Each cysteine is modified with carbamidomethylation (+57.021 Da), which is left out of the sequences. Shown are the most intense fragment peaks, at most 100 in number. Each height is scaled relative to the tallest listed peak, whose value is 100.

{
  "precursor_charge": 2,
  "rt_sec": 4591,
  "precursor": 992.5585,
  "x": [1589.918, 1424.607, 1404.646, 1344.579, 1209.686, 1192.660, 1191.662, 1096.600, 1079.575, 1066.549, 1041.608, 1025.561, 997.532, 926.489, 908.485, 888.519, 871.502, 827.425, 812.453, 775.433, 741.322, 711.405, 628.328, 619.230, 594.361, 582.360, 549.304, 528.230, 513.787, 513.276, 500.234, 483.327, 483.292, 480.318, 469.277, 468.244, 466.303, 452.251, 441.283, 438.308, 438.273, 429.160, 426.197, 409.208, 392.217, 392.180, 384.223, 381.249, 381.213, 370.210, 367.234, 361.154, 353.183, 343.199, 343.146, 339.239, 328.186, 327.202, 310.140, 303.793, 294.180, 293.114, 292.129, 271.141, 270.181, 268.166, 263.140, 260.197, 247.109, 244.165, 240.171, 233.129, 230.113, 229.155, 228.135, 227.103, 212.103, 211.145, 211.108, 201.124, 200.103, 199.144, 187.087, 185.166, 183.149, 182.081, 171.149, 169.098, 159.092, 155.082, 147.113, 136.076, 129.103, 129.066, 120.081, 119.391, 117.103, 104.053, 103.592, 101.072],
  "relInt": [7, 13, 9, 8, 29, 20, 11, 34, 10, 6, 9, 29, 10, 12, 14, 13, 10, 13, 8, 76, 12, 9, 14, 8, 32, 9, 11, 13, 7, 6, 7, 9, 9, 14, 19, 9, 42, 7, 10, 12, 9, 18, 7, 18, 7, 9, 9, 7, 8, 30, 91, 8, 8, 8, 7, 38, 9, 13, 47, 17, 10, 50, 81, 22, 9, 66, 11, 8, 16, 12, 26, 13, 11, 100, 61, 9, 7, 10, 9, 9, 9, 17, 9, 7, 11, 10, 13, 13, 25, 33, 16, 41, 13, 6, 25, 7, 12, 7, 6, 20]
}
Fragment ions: internal-PGLV at 367.234, y2-H2O at 292.129, y7 at 775.433, internal-LPG at 268.166, y2-NH3 at 293.114, y2 at 310.140, internal-PGLVV at 466.303, immonium Y at 136.076, b11 at 1096.600, internal-PGLVVQ at 594.361, b4 at 370.210, b12 at 1209.686, b10 at 1025.561, internal-VNG at 271.141, immonium Q at 101.072, b12-NH3 at 1192.660, b5 at 469.277, y3 at 409.208, b2 at 199.144, b9-H2O at 908.485, a2 at 171.149, internal-VVQ at 327.202, y8 at 888.519, b9 at 926.489, b11-NH3 at 1079.575, y1 at 182.081, a5 at 441.283, y3-NH3 at 392.180, internal-NGVL at 384.223, b6 at 582.360, internal-GVL at 270.181, b7 at 711.405, b4-NH3 at 353.183, b8 at 812.453, internal-VALP at 381.249, b5-NH3 at 452.251
Peptide: VVNGVLETNVALPGLVVQY
How sure: 0.99
Share of listed intensity explained: 52%; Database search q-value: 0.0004; Neutral mass: 1983.102 Da; Cleavage: one end was not made by the enzyme; Residues the ladder does not order: N3-G4, P13-V16

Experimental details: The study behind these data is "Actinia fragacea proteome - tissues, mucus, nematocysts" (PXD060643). Biological source: Actinia fragacea. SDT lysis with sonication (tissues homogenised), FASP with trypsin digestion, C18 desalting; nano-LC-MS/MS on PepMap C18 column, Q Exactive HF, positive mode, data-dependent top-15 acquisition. Sample details: extract: SDT buffer protein extract, trypsin digest. The digest was prepared with trypsin. MS instrument: Q Exactive HF | fragmentation: HCD.